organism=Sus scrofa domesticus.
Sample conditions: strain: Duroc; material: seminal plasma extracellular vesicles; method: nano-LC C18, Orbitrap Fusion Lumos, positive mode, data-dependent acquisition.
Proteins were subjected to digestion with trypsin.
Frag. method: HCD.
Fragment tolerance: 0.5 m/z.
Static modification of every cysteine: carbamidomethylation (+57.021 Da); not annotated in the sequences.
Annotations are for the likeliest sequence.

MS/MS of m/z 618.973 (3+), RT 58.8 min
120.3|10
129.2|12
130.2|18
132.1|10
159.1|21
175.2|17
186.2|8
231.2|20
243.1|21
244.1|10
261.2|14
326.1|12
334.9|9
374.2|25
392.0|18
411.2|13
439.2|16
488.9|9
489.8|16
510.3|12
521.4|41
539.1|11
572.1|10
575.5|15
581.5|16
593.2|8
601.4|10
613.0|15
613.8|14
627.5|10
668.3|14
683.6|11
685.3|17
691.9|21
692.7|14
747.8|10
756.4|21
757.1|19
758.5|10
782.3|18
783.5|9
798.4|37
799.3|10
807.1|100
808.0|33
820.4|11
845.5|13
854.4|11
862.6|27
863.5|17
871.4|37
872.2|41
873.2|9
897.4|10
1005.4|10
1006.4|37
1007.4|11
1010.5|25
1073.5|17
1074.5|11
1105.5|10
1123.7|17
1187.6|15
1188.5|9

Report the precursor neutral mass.
Take the m/z, subtract 1.00728, multiply what remains by 3, and you get 1853.897 Da.

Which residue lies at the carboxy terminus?
Arginine (R).

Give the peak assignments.
y1+ +R 175.2 | y3+ +AK 374.2 | y4+ +F 521.4 | y4++ 261.2 | y5++ +F 334.9 | y6+ +N 782.3 | y7+ +D 897.4 | y8+ +L 1010.5 | y10++ +RS 627.5 | y11++ +E 691.9 | y12++ +E 756.4 | y13++ +T 807.1 | y14++ +E 871.4 | b2+ +(+42.01)-AE 243.1 | b6+ 758.5 | b7+ +S 845.5 | b9+ +LD 1073.5 | b10+ +N 1187.6 | b3-H2O+ 326.1 | precursor-H2O+++ 613.0 | y6+ 13C 783.5 | b9+ 13C 1074.5 | b10+ 13C 1188.5

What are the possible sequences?
* (+42.01)-AETEERSLDNFFAKR (0.99)

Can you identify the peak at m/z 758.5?
m/z 758.5 represents b6+, namely the first 6 residues (AETEER), charge 1+.

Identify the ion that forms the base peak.
m/z 807.1, ion y13++, the last 13 residues (TEERSLDNFFAKR), charge 2+.